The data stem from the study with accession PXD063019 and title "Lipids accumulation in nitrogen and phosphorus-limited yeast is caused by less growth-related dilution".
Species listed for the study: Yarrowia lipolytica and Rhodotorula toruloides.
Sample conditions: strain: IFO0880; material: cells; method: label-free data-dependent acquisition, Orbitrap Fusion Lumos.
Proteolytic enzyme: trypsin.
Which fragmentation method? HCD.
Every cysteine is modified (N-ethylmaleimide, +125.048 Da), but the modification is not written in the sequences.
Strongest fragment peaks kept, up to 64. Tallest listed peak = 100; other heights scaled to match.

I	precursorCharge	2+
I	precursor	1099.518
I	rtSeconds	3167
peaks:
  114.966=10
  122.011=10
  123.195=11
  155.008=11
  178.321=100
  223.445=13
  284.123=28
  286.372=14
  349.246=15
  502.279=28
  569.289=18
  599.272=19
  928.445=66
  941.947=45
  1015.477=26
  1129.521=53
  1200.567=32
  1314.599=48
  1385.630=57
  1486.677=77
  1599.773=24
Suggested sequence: SIDPDALTANANSPDVDAQAGR
Match confidence: highly likely, 90%
Modified residues: none
Chemical formula: C89H144N28O37
Calculated monoisotopic mass: 2197.0247 Da
Backbone bonds with an ion: 10 of 21
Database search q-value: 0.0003
Source protein: Ribosomal protein S9/S16-domain containing protein (FGENESH: predicted gene_3.396, A0A0K3C8M3)
Residues: 90-111
Interpreted peaks: y5 (502.279) | y9 (928.445) | y10 +S (1015.477) | y11 +N (1129.521) | y12 +A (1200.567) | y13 +N (1314.599) | y14 +A (1385.630) | y15 +T (1486.677) | y16 +L (1599.773) | y19++ +PDA (941.947) | b6 (599.272) | internal PDA (284.123) | internal PDALTA (569.289)